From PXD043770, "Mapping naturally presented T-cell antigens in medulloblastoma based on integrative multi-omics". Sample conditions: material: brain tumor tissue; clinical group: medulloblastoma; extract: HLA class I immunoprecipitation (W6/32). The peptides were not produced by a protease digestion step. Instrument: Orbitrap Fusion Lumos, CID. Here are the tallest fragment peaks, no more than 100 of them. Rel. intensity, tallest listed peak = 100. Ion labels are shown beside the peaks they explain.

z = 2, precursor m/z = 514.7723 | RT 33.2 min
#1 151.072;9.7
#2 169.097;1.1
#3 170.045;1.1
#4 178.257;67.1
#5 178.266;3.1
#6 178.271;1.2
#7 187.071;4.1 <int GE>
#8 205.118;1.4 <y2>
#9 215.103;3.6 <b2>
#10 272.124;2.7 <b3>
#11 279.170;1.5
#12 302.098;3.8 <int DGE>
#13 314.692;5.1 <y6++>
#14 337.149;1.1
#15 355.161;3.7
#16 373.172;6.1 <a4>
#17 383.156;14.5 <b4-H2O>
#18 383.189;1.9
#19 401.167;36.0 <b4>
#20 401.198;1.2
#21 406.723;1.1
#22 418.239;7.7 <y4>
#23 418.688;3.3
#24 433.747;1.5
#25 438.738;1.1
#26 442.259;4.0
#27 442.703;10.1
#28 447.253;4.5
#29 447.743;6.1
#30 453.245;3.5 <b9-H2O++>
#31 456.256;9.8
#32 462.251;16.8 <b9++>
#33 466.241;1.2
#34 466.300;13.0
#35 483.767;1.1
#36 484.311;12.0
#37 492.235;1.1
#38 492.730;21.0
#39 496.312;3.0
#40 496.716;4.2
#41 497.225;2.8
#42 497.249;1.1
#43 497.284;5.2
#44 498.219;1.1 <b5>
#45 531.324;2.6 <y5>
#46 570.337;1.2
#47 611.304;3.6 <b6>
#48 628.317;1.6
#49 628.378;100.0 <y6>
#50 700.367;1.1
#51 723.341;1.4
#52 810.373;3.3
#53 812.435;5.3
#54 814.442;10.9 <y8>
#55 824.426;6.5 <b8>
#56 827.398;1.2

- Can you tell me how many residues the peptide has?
  10 residues long.

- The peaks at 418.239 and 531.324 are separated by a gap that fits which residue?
  Subtraction gives 113.085, which matches the residue mass of leucine or isoleucine (L/I) (113.084).

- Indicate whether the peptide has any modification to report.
  No, there is none to report.

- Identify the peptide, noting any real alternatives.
  * VDGEPLGRVS, near certain